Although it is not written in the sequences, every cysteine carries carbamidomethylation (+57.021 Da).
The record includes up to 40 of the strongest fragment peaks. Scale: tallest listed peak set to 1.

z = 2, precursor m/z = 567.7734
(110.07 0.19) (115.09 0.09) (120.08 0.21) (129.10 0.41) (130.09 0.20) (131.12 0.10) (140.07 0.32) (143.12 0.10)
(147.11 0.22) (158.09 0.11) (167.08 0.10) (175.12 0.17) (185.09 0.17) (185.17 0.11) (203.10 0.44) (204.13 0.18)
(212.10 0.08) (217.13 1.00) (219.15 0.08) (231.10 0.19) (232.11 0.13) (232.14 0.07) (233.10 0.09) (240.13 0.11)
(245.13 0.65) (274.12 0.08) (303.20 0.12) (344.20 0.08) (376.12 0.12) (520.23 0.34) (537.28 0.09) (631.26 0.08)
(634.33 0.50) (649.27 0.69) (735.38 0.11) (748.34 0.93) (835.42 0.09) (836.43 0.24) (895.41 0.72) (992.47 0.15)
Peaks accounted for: 115.09 (a2), 120.08 (Imm-F), 158.09 (y1-NH3), 175.12 (y1), 232.14 (y2), 240.13 (b3), 344.20 (int(PFV)), 520.23 (y4), 631.26 (y5-H2O), 649.27 (y5), 748.34 (y6), 895.41 (y7), 992.47 (y8)
Ranking:
  AAPFVECQGR [99%]
Modified residues: only the fixed ones | Elemental formula: C48H75N15O15S | Bonds covered: 7 of 9 | Protein: Collagen alpha-4(IV) chain (Col4a4, Q9QZR9) | Location: 1620-1629 | Neutral mass: 1133.532 Da

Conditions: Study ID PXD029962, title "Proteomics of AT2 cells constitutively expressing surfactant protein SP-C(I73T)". Derived from Mus musculus. Sample conditions: strain: C57BL/6J; material: isolated lung alveolar type 2 cells; genotype: Sftpc I73T knock-in with Emc3 deletion in AT2 cells (I73T/CreERT;Emc3 flox/flox). The protease here was trypsin. The fragmentation method was HCD, and the measurements were made on Q Exactive HF.